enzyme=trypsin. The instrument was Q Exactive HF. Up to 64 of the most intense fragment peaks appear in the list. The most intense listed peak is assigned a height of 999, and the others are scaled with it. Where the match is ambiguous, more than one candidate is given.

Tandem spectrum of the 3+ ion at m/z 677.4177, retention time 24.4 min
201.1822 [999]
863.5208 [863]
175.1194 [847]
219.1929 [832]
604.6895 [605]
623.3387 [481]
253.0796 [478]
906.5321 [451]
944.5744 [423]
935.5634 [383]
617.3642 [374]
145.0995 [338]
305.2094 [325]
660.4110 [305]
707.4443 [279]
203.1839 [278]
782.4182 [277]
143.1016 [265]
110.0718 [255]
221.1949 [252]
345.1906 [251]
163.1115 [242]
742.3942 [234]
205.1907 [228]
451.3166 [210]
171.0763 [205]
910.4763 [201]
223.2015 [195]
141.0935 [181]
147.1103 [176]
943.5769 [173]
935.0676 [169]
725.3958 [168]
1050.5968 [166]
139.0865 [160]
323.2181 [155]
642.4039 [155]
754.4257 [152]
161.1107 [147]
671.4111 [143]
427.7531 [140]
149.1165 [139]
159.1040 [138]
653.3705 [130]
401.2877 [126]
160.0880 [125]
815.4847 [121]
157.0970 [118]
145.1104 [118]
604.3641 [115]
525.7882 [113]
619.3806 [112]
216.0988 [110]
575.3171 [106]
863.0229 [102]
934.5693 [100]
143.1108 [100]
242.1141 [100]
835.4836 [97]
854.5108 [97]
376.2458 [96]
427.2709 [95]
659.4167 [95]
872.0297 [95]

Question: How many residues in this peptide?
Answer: 9 residues.

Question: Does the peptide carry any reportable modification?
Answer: Yes. What should be reported: an iTRAQ 8-plex tag on the N-terminus, an iTRAQ 8-plex tag on K1 and an iTRAQ 8-plex tag on K3.

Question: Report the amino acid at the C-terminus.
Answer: Residue: arginine (R).

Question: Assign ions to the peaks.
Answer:
  175.1194 y1
  401.2877 y3
  617.3642 y5
  671.4111 precursor-H2O^3
  707.4443 b4^2
  815.4847 b6^2
  863.0229 b7-H2O^2
  863.5208 b7-NH3^2
  872.0297 b7^2

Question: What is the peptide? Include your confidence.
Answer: [iTRAQ8plex]-K[iTRAQ8plex]EK[iTRAQ8plex]DSELLR (prob. 95%)